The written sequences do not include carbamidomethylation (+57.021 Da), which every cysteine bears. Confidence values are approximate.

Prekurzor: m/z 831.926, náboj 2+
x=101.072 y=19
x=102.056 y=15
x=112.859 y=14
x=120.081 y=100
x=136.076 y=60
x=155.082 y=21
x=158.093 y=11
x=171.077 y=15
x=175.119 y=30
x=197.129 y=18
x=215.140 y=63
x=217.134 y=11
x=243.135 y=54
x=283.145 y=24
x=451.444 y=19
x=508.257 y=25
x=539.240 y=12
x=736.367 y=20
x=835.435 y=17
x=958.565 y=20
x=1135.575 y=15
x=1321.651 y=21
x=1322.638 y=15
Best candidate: ELVADSNVVLDTTMR (confidence 99%)
Modified residues: none
Molecular formula: C69H119N19O26S
Bonds covered: 7 of 14
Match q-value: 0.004
Species: Homo sapiens
Precursor neutral mass: 1661.837 Da
Marked peaks: {"a1+": 102.056, "y1-NH3+": 158.093, "y1+": 175.119, "a2+": 215.140, "b2+": 243.135, "y4+": 508.257, "y6+": 736.367, "y7+": 835.435, "y10+": 1135.575, "y12+": 1321.651}

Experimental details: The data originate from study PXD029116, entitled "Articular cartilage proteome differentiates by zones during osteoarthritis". The sample is from Homo sapiens. Laser microdissection of cartilage zones, in situ trypsin digestion with RapiGest, label-free data-dependent LC-MS/MS on Q Exactive with Dionex Ultimate 3000 nanoLC. Sample details: material: articular cartilage; extract: deep zone. enzyme=trypsin. The instrument in this experiment was Q Exactive.